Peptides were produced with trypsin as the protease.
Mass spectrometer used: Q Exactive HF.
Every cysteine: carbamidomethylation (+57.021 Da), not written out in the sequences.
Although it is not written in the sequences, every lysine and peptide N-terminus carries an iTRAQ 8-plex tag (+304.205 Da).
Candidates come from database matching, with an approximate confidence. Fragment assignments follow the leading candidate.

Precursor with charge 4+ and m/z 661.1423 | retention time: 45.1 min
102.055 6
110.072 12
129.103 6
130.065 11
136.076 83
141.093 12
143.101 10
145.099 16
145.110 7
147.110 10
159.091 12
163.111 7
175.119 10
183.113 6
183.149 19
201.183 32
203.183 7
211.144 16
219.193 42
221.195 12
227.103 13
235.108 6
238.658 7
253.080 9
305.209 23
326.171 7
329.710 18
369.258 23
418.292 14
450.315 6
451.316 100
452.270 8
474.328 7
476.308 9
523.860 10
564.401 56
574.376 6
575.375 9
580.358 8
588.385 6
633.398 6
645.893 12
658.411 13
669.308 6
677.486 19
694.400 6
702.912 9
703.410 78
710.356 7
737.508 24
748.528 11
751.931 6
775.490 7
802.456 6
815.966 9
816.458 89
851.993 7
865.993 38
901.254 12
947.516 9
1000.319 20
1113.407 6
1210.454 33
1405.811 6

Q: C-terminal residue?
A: Lysine, i.e. K.

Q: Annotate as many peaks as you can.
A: 451.32 (y1), 816.46 (b9(2+)), 136.08 (imm. Y), 703.41 (b7(2+)), 564.40 (y2), 865.99 (b10(2+)), 737.51 (b1), 369.26 (b1(2+)), 183.15 (internal PL-CO), 677.49 (y3), 211.14 (internal PL), 227.10 (internal PE), 645.89 (b6(2+)), 748.53 (y4), 523.86 (b4(2+)), 947.52 (b11(2+)), 326.17 (internal PEV), 474.33 (b3(2+)), 235.11 (internal YA), 669.31 (internal PLVEDD), 588.39 (b5(2+)), 1405.81 (b7), 694.40 (b7-H2O(2+)), 102.06 (imm. E), 751.93 (b8(2+))

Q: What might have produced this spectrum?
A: KPLVEDDPEVYAIIK (high, 99%)

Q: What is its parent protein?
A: Serine hydroxymethyltransferase (C7M84_015982, A0A3R7QFR9), residues 34 to 48.

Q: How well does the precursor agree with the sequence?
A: The expected m/z is 661.1449, making the error -4.0 ppm.

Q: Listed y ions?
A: y1, y2, y3 and y4.

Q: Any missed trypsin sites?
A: Missed cleavages: none.